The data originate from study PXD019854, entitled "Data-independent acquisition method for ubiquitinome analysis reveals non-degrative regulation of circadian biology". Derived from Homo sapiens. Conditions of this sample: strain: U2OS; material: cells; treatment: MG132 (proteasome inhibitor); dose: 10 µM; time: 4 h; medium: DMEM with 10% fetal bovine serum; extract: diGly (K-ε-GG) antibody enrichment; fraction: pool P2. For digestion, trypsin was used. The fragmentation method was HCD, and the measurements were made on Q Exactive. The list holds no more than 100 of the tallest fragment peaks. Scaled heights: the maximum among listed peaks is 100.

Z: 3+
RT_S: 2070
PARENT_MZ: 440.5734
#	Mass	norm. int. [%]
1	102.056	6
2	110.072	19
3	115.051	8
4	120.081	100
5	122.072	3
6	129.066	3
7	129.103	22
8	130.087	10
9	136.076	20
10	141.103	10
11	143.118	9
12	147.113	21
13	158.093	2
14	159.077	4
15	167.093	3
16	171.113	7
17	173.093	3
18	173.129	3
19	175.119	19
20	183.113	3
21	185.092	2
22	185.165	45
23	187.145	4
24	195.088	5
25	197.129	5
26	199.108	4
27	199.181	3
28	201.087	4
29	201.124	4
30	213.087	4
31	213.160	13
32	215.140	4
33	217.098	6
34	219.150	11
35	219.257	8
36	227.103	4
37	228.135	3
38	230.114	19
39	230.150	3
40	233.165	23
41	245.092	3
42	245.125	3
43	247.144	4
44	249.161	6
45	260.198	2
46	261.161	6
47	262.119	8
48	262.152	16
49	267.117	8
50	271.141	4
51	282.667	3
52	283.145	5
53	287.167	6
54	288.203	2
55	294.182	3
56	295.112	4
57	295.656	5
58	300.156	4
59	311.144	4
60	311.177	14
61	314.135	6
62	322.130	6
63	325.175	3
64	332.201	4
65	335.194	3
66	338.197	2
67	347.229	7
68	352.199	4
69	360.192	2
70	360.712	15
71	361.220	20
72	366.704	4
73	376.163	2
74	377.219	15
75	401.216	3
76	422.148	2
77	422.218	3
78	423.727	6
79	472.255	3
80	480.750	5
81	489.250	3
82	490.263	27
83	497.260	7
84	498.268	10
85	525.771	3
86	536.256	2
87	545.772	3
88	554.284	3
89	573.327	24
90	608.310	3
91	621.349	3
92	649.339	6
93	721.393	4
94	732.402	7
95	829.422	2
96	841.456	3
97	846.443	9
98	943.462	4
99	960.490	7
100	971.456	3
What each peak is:
y1 175.119
y2 262.152
y3 361.220
y4 490.263
y5 732.402
y5²⁺ 366.704
y6 846.443
y6²⁺ 423.727
y7 960.490
y7²⁺ 480.750
y8²⁺ 554.284
b2 213.160
y1-NH3 158.093
y2-NH3 245.125
y4-H2O 472.255
y6-NH3 829.422
y7-NH3 943.462
y8-NH3²⁺ 545.772
a2 185.165
FNN internal 376.163
LFNN internal 489.250
immonium E 102.056
immonium F 120.081
Sequence: VLFNNK(gg)EVSR
Confidence in the match: confident
Modified residues: a diglycine remnant of ubiquitin on K6
Formula: C57H94N18O18
Theoretical neutral mass: 1318.6993 Da
Share of listed intensity explained: 38%
Backbone bonds with an ion: 8 of 9
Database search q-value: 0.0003
Protein match: Coiled-coil and C2 domain-containing protein 2A (CC2D2A, Q9P2K1)
Position in protein: 686-695
Taxon: Homo sapiens
Measured neutral mass: 1318.698 Da
Residues the ladder does not order: V1-L2